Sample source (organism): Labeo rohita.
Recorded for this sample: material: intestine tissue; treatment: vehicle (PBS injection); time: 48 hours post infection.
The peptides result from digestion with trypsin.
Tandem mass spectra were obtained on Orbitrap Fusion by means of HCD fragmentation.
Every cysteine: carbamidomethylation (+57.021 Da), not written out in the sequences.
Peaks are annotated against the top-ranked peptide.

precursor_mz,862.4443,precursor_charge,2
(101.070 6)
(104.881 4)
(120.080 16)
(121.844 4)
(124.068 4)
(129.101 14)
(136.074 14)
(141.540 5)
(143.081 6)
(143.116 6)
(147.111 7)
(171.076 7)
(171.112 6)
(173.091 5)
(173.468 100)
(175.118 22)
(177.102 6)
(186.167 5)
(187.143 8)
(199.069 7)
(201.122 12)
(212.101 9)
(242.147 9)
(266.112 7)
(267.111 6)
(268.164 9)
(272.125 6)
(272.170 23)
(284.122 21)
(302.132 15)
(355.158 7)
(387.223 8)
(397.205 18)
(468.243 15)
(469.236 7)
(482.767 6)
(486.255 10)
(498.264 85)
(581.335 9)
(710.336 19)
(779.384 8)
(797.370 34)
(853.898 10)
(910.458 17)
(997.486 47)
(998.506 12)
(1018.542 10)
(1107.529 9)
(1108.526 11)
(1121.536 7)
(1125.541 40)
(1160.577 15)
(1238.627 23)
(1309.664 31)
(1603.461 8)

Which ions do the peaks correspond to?
175.12 = y(1), 272.17 = y(2), 498.26 = y(4), 710.34 = y(6), 797.37 = y(7), 910.46 = y(8), 997.49 = y(9), 1125.54 = y(10), 1238.63 = y(11), 1309.66 = y(12), 302.13 = b(3), 486.26 = b(5), 1107.53 = y(10)-H2O, 1108.53 = y(10)-NH3, 284.12 = b(3)-H2O, 397.21 = b(4)-H2O, 468.24 = b(5)-H2O, 173.09 = a(2), 201.12 = int. SL, 242.15 = int. LQ, 101.07 = Imm-Q

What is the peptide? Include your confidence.
EATIALQSLSPDPEPR
How sure: 99%

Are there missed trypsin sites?
None present.